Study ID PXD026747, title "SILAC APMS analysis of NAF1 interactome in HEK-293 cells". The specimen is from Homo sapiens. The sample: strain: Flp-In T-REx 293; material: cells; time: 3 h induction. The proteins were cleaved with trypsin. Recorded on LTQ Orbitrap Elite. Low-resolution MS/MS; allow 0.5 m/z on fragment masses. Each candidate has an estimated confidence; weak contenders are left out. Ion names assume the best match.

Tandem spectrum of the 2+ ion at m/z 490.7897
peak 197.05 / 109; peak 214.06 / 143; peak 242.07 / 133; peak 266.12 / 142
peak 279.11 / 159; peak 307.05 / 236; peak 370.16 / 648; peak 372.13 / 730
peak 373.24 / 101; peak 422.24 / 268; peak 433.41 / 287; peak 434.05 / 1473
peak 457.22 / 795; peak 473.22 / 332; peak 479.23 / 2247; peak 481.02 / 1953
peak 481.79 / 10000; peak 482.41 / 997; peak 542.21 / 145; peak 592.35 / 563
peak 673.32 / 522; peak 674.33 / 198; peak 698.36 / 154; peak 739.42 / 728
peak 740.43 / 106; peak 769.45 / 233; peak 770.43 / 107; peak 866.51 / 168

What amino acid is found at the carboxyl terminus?
Lysine, K.

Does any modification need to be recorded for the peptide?
Yes, modified as follows: a SILAC label on K9.

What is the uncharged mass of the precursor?
With 1.00728 as the proton mass, (m/z − 1.00728) × 2 = 979.565 Da.

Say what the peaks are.
y2 266.12, y7²⁺ 370.16, b3-NH3 372.13, b3-NH3 13C 373.24, y4 422.24, y5 479.23, prec-H2O²⁺ 481.79, y6 592.35, y7 739.42, y7 13C 740.43

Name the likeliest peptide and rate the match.
QIFLGGVDK[Label:2H(4)] [99%]

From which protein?
ADP/ATP translocase 2 (SLC25A5, P05141), residues 97 to 105 (shared; other genes: 1).

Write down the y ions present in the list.
y2, y4, y5, y6 and y7.

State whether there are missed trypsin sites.
Zero.

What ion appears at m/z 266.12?
The m/z 266.12 peak is y2, meaning the last 2 residues (DK), charge 1+.